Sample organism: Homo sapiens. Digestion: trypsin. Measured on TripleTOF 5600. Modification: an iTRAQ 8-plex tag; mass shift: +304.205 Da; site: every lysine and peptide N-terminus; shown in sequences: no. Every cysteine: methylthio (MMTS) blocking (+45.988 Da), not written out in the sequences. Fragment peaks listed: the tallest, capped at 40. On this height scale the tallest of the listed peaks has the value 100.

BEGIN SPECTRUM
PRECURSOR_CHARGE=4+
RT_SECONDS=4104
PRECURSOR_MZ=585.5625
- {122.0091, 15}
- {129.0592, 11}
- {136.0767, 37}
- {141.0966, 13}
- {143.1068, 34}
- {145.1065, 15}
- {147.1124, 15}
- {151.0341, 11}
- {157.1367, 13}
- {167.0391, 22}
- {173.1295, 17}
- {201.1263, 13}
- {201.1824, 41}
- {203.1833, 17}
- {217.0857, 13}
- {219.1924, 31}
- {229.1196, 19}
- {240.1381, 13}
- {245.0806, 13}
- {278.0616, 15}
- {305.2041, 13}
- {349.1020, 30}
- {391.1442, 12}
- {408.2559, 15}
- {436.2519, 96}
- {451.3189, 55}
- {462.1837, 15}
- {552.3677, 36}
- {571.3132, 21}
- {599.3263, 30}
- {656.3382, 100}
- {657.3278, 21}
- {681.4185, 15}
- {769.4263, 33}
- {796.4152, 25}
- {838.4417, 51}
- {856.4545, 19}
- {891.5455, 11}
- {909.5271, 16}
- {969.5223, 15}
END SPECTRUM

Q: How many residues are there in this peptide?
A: 15 residues.

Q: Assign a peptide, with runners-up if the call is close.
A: MYGISLCQAILDETK (0.99)

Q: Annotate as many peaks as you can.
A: 451.3189: y1 | 552.3677: y2 | 681.4185: y3 | 909.5271: y5 | 436.2519: b1 | 599.3263: b2 | 656.3382: b3 | 769.4263: b4 | 856.4545: b5 | 969.5223: b6 | 838.4417: b5-H2O | 408.2559: a1 | 571.3132: a2 | 229.1196: int. LD | 278.0616: int. CQ | 349.1020: int. CQA | 462.1837: int. LCQA | 136.0767: immonium Y